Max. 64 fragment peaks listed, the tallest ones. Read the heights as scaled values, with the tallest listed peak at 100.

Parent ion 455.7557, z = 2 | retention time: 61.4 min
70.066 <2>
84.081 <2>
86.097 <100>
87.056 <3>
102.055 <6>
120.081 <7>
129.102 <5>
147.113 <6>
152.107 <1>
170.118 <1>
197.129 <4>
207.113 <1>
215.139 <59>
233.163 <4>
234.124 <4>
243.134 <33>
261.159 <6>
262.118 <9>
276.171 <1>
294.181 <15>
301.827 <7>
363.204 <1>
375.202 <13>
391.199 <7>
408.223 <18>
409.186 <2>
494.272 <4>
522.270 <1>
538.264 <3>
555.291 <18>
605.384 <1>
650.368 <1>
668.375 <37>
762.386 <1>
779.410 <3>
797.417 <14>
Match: LELFNFK (99%)
PTMs: none; Explained intensity: 93%; Cleavages seen: 6 of 6; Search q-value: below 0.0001; Source protein: Structural maintenance of chromosomes protein (SMACR_04013, A0A8S8ZMK8); Location: 7-13; Protein's organism: Sordaria macrospora; Neutral mass: 909.497 Da; Residues the ladder does not order: none
Fragment ions: immonium K-17 at 84.081; immonium L/I at 86.097; immonium N at 87.056; immonium E at 102.055; immonium F at 120.081; y1-18 at 129.102; y1 at 147.113; a2 at 215.139; internal LF-28 at 233.163; internal FN-28 at 234.124; b2 at 243.134; internal LF at 261.159; internal FN at 262.118; y2-18 at 276.171; y2 at 294.181; internal LFN at 375.202; y3-17 at 391.199; y3 at 408.223; internal FNF at 409.186; internal LFNF at 522.270; y4-17 at 538.264; y4 at 555.291; y5 at 668.375; y6-18 at 779.410; y6 at 797.417

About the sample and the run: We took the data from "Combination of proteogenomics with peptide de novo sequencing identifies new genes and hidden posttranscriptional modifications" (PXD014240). The sample under study is from Sordaria macrospora. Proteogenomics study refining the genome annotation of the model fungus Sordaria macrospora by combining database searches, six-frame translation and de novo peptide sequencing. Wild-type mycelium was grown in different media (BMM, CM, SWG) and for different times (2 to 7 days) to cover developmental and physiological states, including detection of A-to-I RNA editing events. Peptides were generated by digestion with trypsin.